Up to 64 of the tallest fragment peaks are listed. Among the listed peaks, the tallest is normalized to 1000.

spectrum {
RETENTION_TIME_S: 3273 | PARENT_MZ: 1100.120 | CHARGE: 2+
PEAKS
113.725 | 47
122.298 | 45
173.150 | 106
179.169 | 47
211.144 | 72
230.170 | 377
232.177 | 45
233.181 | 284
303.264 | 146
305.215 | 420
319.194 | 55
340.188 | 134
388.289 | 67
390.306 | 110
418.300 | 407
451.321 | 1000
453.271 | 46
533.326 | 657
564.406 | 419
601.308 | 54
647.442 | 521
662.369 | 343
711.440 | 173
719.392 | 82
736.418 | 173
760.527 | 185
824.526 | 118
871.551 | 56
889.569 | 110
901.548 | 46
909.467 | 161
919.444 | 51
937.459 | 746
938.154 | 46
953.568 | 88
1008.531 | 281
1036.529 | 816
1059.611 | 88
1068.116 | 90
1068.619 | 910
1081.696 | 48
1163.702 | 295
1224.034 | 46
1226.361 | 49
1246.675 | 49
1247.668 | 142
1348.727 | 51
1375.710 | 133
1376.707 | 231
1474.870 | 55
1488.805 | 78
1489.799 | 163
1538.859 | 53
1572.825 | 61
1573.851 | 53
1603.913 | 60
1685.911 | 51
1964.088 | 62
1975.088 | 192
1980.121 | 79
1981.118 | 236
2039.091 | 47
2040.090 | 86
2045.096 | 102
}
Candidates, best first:
1) [TMTpro]-LDEGW[Dioxidation]VPLEIM[Oxidation]IK[TMTpro] - 90%
Modifications: a TMTpro tag on the N-terminus, dioxidation on W5, oxidation on M11 and a TMTpro tag on K13; Formula: C88[13C]14H165N17[15N]4O29S; Calculated mass: 2198.2154 Da; Source protein: Lupus La protein (SSB, P05455)
Ion assignments: 451.321 [y1] | 564.406 [y2] | 711.440 [y3] | 824.526 [y4] | 953.568 [y5] | 1163.702 [y7] | 418.300 [b1] | 533.326 [b2] | 662.369 [b3] | 719.392 [b4] | 937.459 [b5] | 1036.529 [b6] | 1246.675 [b8] | 1375.710 [b9] | 1488.805 [b10] | 647.442 [y3-CH4SO] | 760.527 [y4-CH4SO] | 889.569 [y5-CH4SO] | 919.444 [b5-H2O] | 390.306 [a1] | 909.467 [a5] | 1008.531 [a6] | 1068.116 [precursor-CH4SO(2+)] | 211.144 [int(PL)] | 340.188 [int(PLE)] | 453.271 [int(PLEI)] | 305.215 [intact tag]

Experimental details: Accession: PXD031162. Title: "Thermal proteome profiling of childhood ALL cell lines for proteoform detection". Species: Homo sapiens. Sample conditions: material: cells; health: childhood B cell precursor acute lymphoblastic leukemia; extract: soluble protein after heat treatment; fraction: 57. The enzyme used for digestion was trypsin. Mass spectrometer Q Exactive HF, fragmentation HCD.